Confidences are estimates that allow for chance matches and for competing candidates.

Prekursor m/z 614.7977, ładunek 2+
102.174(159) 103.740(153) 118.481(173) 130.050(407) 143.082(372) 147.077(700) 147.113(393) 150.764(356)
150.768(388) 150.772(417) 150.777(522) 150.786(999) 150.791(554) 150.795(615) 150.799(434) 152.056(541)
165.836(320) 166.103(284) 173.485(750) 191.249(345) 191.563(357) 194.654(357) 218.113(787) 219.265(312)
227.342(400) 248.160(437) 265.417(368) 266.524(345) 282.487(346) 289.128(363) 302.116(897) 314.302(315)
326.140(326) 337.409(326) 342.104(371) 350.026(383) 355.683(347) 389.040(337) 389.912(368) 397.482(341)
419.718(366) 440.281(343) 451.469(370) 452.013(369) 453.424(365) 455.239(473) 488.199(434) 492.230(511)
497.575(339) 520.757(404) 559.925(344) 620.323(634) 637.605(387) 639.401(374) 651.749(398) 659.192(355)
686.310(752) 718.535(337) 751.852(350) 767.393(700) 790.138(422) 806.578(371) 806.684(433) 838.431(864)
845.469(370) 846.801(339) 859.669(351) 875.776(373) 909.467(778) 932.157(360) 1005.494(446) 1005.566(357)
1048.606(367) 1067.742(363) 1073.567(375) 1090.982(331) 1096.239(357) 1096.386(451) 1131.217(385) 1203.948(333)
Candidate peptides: {"STMAAFKDETK": "very strong"}
Modifications: none
Chemical formula: C52H85N13O19S
Calculated monoisotopic mass: 1227.5805 Da
Precursor mass error: +0.3 ppm
Share of listed intensity explained: 19%
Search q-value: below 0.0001
Protein: Ysc84 actin-binding domain-containing protein (CHLRE_12g541550v5, A0A2K3D6V3)
Protein positions: 144-154
Taxon: Chlamydomonas reinhardtii
Measured neutral mass: 1227.581 Da
Peak identities:
147.113 y1
248.160 y2
492.230 y4
620.323 y5
767.393 y6
838.431 y7
419.718 y7++
909.467 y8
455.239 y8++
520.757 y9++
302.116 b3-H2O

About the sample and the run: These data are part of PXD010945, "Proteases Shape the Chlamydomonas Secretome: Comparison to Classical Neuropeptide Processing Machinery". Derived from Chlamydomonas reinhardtii. Digestion enzyme: trypsin. Acquisition was done on Orbitrap Fusion.